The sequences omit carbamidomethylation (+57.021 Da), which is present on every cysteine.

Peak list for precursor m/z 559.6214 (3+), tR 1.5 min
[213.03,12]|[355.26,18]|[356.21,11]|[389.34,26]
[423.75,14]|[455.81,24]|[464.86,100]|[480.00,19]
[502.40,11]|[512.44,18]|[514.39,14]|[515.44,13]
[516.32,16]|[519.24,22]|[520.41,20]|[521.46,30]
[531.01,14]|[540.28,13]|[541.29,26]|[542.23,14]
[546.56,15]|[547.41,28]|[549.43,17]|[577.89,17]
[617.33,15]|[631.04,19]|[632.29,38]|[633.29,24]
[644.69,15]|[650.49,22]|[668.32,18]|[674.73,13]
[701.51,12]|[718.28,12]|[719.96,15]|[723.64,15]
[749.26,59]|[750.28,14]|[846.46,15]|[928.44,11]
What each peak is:
ion	m/z
y3 +LTR	389.34
y4 +I	502.40
y5 +D	617.33
y6 +T	718.28
y8 +PL	928.44
y8²⁺	464.86
y9²⁺ +V	514.39
b5	650.49
b6 +V	749.26
b7 +P	846.46
b7²⁺	423.75
b9²⁺ +LT	531.01
b5-H2O	632.29
b12²⁺ or y6-NH3	701.51
b6+i	750.28
Putative peptide: GYWQDVPLTDILTR - 99%
PTMs: none; Elemental formula: C77H117N19O23; Theoretical neutral mass: 1675.8570 Da; Share of listed intensity explained: 45%; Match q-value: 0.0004; Order taken from the database: G1-D5, L12-R14

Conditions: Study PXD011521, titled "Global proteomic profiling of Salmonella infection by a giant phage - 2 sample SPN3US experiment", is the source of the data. The sample was digested using trypsin. The instrument was LTQ Orbitrap Velos. Low-resolution MS/MS; allow 0.5 m/z on fragment masses.